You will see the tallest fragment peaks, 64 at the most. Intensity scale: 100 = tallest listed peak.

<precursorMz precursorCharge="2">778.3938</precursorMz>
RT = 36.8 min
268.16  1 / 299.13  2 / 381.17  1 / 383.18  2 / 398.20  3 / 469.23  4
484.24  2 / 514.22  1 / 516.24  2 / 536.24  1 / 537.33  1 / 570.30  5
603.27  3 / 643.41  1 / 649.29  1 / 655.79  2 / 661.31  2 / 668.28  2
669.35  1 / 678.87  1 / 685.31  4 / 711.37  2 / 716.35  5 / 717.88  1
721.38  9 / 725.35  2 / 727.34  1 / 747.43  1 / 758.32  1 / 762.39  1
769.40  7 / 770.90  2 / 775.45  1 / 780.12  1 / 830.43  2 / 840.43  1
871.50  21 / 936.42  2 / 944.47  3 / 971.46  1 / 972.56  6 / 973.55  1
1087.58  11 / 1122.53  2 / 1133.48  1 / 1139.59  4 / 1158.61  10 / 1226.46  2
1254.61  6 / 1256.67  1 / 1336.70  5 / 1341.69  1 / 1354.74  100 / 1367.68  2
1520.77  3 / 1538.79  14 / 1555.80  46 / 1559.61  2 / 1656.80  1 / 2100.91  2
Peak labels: 643.41 (y5+), 871.50 (y7+ +PM), 972.56 (y8+ +T), 1087.58 (y9+ +D), 1158.61 (y10+ +A), 1354.74 (y12+ +PV), 721.38 (y13++ +S), 398.20 (b4+), 469.23 (b5+ +A), 685.31 (b7+ +DT), 669.35 (y12-NH3++), 381.17 (b4-NH3+), 668.28 (b7-NH3+), 769.40 (p-H2O++), 1555.80 (p+), 484.24 (internal PVADT)
Best candidate: NSPVADTPMLEILR
Est. probability: 0.90
Modifications: none | Chemical formula: C67H114N18O22S | Bond coverage: 7 of 13 | Protein match: Imidazole glycerol phosphate synthase hisHF (PDIGIT_LOCUS7626, A0A9W4XN40)

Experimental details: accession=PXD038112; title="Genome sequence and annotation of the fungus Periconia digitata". Species sampled: Periconia digitata. Recorded for this sample: strain: Y3 (CNCM I-4278); material: mycelium. Enzyme: trypsin. Run on timsTOF Pro.